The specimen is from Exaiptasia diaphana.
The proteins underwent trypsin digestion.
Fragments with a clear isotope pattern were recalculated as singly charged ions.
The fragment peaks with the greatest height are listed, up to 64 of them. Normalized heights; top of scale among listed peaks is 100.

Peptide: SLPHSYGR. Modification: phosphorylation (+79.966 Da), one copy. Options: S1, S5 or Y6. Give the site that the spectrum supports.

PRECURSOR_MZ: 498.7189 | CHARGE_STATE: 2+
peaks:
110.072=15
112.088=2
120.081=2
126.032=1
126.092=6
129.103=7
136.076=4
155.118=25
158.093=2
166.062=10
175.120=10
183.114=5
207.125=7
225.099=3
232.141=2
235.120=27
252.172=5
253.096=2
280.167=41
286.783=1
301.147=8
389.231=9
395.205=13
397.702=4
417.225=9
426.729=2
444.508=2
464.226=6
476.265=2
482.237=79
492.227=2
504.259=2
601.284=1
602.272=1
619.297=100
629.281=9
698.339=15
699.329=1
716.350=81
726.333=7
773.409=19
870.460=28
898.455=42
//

The modification is placed on S1, which gives S[Phospho]LPHSYGR. There is a fit between y4 at 482.237, y5 at 619.297 and y6 at 716.350 and S1, and none between y4 at 482.237, y5 at 619.297 and y6 at 716.350 and S5. Looking at y4 at 482.237, y5 at 619.297 and y6 at 716.350, the match is with S1, not with Y6.

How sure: near certain
Peak annotations: H immonium 110.072 | R-NH3 immonium 112.088 | Y immonium 136.076 | y1-NH3 158.093 | y1 175.120 | b2-H3PO4 183.114 | internal-PH-CO 207.125 | internal-HS 225.099 | y2 232.141 | internal-PH 235.120 | a2 253.096 | b3-H3PO4 280.167 | y5-H2O^2+ 301.147 | y3 395.205 | b4-H3PO4 417.225 | y4-H2O 464.226 | y4 482.237 | b5-H3PO4 504.259 | y5-H2O 601.284 | y5-NH3 602.272 | y5 619.297 | y6-H2O 698.339 | y6-NH3 699.329 | y6 716.350